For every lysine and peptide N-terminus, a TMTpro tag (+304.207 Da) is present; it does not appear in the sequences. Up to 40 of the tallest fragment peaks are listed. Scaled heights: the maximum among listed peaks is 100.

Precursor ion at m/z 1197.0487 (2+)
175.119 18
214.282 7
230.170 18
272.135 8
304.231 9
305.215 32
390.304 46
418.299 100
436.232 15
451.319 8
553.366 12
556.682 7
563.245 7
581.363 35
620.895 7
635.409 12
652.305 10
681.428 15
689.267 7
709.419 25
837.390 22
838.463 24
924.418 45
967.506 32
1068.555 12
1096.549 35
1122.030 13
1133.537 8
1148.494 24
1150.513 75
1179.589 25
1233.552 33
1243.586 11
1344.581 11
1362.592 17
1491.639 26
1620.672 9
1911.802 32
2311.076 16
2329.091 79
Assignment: IYQEEEM[Oxidation]PESGAGSEFNR 99%
Chemical formula: C95[13C]7H154N24[15N]2O38S
Calculated monoisotopic mass: 2392.0814 Da
Mass error: +0.6 ppm
Share of listed intensity explained: 75%
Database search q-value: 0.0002
Order taken from the database: P8-E9, G11-G13, S14-E15, F16-N17
Labelled peaks:
175.119 18 y(1)
214.282 7 ?
230.170 18 ?
272.135 8 y(2)-17
304.231 9 ?
305.215 32 intact tag
390.304 46 a(1)
418.299 100 b(1)
436.232 15 y(3)
451.319 8 ?
553.366 12 a(2)
556.682 7 ?
563.245 7 ?
581.363 35 b(2)
620.895 7 ?
635.409 12 ?
652.305 10 y(5)
681.428 15 a(3)
689.267 7 ?
709.419 25 b(3)
837.390 22 y(8)
838.463 24 b(4)
924.418 45 y(9)
967.506 32 b(5)
1068.555 12 a(6)
1096.549 35 b(6)
1122.030 13 ?
1133.537 8 ?
1148.494 24 ?
1150.513 75 y(11)
1179.589 25 b(7)-64
1233.552 33 y(12)-64
1243.586 11 b(7)
1344.581 11 ?
1362.592 17 y(13)-64
1491.639 26 y(14)-64
1620.672 9 y(15)-64
1911.802 32 y(17)-64
2311.076 16 ?
2329.091 79 ?

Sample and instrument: Taxonomy: Mus musculus. The sample: strain: C57BL/6J; genotype: wild type; mixed in run: ages 6, 15, 24 and 30 months. For digestion, trypsin was used. Spectra were acquired on Orbitrap Fusion Lumos.